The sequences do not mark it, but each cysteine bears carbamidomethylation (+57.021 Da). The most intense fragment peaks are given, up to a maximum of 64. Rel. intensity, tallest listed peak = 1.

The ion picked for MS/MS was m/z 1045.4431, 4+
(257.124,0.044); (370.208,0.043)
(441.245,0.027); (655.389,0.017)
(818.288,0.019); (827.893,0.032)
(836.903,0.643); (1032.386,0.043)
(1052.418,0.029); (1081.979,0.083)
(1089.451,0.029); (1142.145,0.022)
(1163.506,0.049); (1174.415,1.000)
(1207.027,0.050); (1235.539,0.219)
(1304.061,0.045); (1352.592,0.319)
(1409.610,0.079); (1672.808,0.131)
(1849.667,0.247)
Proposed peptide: (carb)-GVGLAGCPSACQCNPHGSYGGTCDPATGQCSCRPGVGGLR, 40%; or other, 60%
Precursor neutral mass: 4177.743 Da
Ion assignments: 836.903 -> y16 2+ | 1352.592 -> y26 2+ | 1235.539 -> y24 2+ | 1672.808 -> y16 | 1081.979 -> y21 2+ | 1409.610 -> y27 2+ | 1207.027 -> y23 2+ | 1163.506 -> y22 2+ | 1304.061 -> y25 2+ | 257.124 -> b3 | 370.208 -> b4 | 827.893 -> y16-H2O 2+ | 1089.451 -> y30 3+ | 441.245 -> b5 | 1142.145 -> y32 3+ | 655.389 -> y7

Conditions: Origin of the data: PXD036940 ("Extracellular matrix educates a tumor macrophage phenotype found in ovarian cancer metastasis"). The biological material was derived from Homo sapiens. Recorded for this sample: clinical group: ovarian cancer metastasis; extract: ECM enrichment, urea solubilization, trypsin digest. Proteolysis was carried out with trypsin. For these measurements the instrument was Q Exactive.